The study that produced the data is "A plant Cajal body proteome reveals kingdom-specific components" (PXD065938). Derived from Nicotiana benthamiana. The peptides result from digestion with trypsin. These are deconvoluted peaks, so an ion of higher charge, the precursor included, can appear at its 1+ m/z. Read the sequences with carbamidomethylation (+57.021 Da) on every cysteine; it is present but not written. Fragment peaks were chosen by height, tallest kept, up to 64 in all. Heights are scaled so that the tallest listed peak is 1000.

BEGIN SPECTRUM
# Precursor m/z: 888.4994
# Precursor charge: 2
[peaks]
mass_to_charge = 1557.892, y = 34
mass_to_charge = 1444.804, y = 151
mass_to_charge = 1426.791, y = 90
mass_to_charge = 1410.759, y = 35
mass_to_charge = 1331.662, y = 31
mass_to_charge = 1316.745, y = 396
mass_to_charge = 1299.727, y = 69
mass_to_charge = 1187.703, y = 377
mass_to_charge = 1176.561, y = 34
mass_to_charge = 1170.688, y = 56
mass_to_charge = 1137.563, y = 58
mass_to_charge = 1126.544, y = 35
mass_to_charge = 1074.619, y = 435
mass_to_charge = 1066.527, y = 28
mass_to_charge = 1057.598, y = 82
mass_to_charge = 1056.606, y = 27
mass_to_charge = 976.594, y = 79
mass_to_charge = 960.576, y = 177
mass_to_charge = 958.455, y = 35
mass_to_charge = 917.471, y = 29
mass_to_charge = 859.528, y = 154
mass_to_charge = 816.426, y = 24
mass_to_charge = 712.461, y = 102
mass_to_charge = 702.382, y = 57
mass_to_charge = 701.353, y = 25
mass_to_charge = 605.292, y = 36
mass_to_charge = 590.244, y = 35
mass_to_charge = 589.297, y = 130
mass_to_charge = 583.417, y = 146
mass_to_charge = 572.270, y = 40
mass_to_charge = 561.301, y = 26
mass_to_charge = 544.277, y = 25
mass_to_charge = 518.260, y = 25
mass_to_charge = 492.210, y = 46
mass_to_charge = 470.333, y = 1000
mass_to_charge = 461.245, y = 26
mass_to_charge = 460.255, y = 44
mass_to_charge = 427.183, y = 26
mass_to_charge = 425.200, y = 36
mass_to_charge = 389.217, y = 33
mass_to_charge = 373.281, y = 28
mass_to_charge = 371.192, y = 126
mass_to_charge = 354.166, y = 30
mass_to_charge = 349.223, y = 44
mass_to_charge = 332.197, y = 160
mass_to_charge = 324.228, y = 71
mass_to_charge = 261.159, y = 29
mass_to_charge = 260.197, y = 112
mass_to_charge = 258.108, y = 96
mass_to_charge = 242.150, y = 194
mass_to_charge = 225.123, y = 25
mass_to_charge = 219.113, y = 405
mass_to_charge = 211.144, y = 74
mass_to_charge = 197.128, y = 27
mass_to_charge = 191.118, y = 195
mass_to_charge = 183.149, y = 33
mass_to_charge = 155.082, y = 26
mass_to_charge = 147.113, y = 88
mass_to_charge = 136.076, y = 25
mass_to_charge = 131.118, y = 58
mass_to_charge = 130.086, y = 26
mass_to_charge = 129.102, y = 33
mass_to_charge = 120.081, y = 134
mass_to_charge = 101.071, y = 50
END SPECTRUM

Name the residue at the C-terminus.
Lysine, i.e. K.

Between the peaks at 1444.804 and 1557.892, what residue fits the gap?
Gap: 113.088 | Match: leucine or isoleucine (L/I) | Residue mass: 113.084

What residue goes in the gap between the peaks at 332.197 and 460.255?
The gap is 128.058, which matches glutamine (Q), residue mass 128.059.

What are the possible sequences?
AFLQELNTFEIPLLK
Estimated confidence: 0.99
Also possible: n/a

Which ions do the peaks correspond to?
101.071 Imm-Q; 120.081 Imm-F; 129.102 y1-18; 130.086 y1-17; 147.113 y1; 183.149 internal-IP-28; 191.118 a2; 211.144 internal-IP; 219.113 b2; 242.150 internal-LQ; 258.108 internal-QE; 260.197 y2; 261.159 internal-FL; 324.228 internal-IPL; 332.197 b3; 371.192 internal-LQE; 373.281 y3; 389.217 internal-FLQ; 460.255 b4; 470.333 y4; 492.210 internal-NTFE; 518.260 internal-FLQE; 561.301 a5; 572.270 b5-17; 583.417 y5; 589.297 b5; 702.382 b6; 712.461 y6; 816.426 b7; 859.528 y7; 917.471 b8; 960.576 y8; 1056.606 y9-18; 1057.598 y9-17; 1074.619 y9; 1176.561 b10-17; 1187.703 y10; 1299.727 y11-17; 1316.745 y11; 1426.791 y12-18; 1444.804 y12; 1557.892 y13

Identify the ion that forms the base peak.
m/z 470.333 corresponds to y4, i.e. the last 4 residues (PLLK), charge 1+.

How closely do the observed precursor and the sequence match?
The calculated m/z equals 888.5007; accordingly, the error equals -1.5 ppm.